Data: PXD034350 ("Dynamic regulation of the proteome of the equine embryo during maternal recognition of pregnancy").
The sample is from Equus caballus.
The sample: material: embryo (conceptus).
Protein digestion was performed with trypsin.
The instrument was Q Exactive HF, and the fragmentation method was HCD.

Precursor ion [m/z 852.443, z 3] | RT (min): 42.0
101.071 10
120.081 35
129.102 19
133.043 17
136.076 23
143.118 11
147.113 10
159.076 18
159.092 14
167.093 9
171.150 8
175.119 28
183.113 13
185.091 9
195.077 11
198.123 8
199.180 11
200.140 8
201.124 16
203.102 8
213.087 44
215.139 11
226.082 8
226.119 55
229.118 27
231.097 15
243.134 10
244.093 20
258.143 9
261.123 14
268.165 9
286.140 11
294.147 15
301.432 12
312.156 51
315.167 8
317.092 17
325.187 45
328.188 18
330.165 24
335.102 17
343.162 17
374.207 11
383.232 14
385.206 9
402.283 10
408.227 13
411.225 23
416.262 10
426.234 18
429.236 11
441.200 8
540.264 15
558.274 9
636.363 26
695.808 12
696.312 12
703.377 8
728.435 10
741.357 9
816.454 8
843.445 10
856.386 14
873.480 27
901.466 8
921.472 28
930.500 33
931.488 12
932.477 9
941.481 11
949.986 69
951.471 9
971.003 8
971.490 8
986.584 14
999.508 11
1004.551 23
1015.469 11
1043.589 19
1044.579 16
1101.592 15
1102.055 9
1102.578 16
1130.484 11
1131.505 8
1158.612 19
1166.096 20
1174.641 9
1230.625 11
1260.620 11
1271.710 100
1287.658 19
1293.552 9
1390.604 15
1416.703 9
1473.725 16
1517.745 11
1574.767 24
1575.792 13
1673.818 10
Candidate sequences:
1. ETVVEVPQVTWEDIGGLED[+57.0215]VKR, about even, 40%
2. ETVVEVPQVTWEDIGGLE[+57.0215]DVKR, less likely, 35%
Observed mass: 2554.307 Da
Peak labels, assuming the first: 101.071 is Q immonium | 159.092 is W immonium | 175.119 is y1 | 203.102 is a2 | 213.087 is b2-H2O | 231.097 is b2 | 286.140 is internal DIG | 312.156 is b3-H2O | 325.187 is internal VPQ | 328.188 is internal VVE | 330.165 is b3 | 343.162 is internal DIGG | 402.283 is y3 | 411.225 is b4-H2O | 426.234 is internal PQVT | 429.236 is b4 | 540.264 is b5-H2O | 558.274 is b5 | 703.377 is y5 | 741.357 is internal PQVTWE | 816.454 is y6 | 873.480 is y7 | 901.466 is y15++ | 930.500 is y8 | 941.481 is y16-NH3++ | 949.986 is y16++ | 999.508 is y17++ | 1043.589 is y9 | 1158.612 is y10 | 1287.658 is y11 | 1473.725 is y12 | 1574.767 is y13